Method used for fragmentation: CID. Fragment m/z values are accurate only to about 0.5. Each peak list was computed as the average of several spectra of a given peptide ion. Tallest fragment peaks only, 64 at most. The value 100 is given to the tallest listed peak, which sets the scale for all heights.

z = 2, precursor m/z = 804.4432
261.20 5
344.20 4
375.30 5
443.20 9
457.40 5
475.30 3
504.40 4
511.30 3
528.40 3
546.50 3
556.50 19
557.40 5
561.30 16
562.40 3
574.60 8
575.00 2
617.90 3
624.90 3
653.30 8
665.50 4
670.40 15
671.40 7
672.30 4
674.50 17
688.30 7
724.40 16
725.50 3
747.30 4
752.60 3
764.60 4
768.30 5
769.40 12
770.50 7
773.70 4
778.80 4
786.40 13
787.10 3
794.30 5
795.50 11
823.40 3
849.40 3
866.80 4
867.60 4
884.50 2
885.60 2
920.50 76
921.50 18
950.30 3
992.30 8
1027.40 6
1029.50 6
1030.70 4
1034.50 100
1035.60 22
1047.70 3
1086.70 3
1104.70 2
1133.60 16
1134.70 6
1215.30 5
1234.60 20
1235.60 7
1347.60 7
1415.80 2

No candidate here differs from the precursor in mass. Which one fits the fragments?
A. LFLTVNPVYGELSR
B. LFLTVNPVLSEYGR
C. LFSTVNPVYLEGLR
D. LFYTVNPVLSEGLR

The answer is A.

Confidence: secure, 99%
Peak annotations: {"261.20": "b2", "375.30": "y3", "457.40": "b4-H2O", "475.30": "b4", "504.40": "y4", "546.50": "a5", "556.50": "b5-H2O", "557.40": "b5-H2O iso1", "561.30": "y5", "562.40": "y5 iso1", "617.90": "y11++", "670.40": "b6-H2O", "674.50": "y12++", "688.30": "b6", "724.40": "y6", "725.50": "y6 iso1", "795.50": "parent-H2O++", "823.40": "y7", "884.50": "b8", "920.50": "y8", "921.50": "y8 iso1", "1029.50": "b9-H2O", "1034.50": "y9", "1035.60": "y9 iso1", "1047.70": "b9", "1086.70": "b10-H2O", "1104.70": "b10", "1133.60": "y10", "1134.70": "y10 iso1", "1234.60": "y11", "1235.60": "y11 iso1", "1415.80": "b13-H2O"}